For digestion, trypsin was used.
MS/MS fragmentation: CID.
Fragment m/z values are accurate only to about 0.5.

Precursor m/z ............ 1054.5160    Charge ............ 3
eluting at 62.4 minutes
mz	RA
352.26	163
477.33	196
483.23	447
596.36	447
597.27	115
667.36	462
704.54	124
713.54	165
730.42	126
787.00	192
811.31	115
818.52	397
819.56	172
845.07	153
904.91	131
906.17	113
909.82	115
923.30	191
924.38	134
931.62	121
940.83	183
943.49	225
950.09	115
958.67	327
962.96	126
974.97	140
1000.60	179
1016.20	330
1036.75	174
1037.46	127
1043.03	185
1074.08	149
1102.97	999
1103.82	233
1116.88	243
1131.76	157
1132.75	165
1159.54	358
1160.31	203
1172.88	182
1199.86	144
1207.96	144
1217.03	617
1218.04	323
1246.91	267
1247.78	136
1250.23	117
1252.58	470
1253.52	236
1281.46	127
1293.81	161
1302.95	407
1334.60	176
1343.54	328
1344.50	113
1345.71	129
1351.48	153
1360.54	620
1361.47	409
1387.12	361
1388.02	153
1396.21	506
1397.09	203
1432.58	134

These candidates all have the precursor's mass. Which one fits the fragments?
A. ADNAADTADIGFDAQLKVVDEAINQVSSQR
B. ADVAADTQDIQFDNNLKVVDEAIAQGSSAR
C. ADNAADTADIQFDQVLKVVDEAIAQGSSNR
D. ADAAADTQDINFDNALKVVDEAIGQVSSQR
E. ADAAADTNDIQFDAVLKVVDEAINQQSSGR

(A)
The b and y ions that match come to 26 for A, 5 for B, 11 for C, 8 for D and 8 for E.

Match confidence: 99%
Matched peaks: 477.33 y4, 704.54 y6, 730.42 b8, 818.52 y7, 819.56 y7 iso1, 931.62 y8, 943.49 y17 2+, 958.67 b19 2+ or b10, 1000.60 y18 2+, 1016.20 b20 2+, 1074.08 y19 2+, 1102.97 y20 2+, 1131.76 y10, 1159.54 y21 2+, 1172.88 b23 2+, 1217.03 y22 2+, 1246.91 y11, 1247.78 y11 iso1, 1252.58 y23 2+, 1293.81 b25 2+ or y24-H2O 2+, 1302.95 y24 2+, 1343.54 b26 2+, 1345.71 y12, 1351.48 y25-H2O 2+, 1360.54 y25 2+, 1387.12 b27 2+